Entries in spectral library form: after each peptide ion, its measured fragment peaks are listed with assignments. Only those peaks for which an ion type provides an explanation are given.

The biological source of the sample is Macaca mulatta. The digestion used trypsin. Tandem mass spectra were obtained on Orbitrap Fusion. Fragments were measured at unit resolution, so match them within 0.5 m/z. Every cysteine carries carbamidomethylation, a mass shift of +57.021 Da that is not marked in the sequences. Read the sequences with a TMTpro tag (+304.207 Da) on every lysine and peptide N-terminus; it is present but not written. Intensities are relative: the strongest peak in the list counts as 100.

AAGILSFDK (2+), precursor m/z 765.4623
376.2 24 b1
447.3 18 b2
451.3 76 y1
452.3 13 y1 iso1
504.3 20 b3
566.3 34 y2
589.4 13 a4
617.4 58 b4
618.3 15 b4 iso1
713.3 28 y3
730.4 59 b5
731.3 10 b5 iso1
756.4 20 p-H2O^2+
800.5 53 y4
801.5 13 y4 iso1
817.5 20 b6
913.5 60 y5
914.5 9 y5 iso1
946.6 18 b7-H2O
947.5 13 b7-H2O iso1
1066.6 13 y7-NH3
1079.6 100 b8
1080.6 22 b8 iso1
1083.6 38 y7
1084.5 12 y7 iso1
1154.6 50 y8
1155.6 13 y8 iso1
Match probability: 99%

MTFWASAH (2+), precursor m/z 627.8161
314.2 5 y3
385.2 7 y4
436.2 5 b1
571.2 5 y5
618.8 41 p-H2O^2+
684.4 24 b3
819.3 5 y7
870.4 19 b4
941.5 32 b5
1010.5 4 b6-H2O
1028.4 22 b6
1029.5 9 b6 iso1
1081.5 39 b7-H2O
1082.6 9 b7-H2O iso1
1099.6 100 b7
1100.5 25 b7 iso1
Match probability: 99%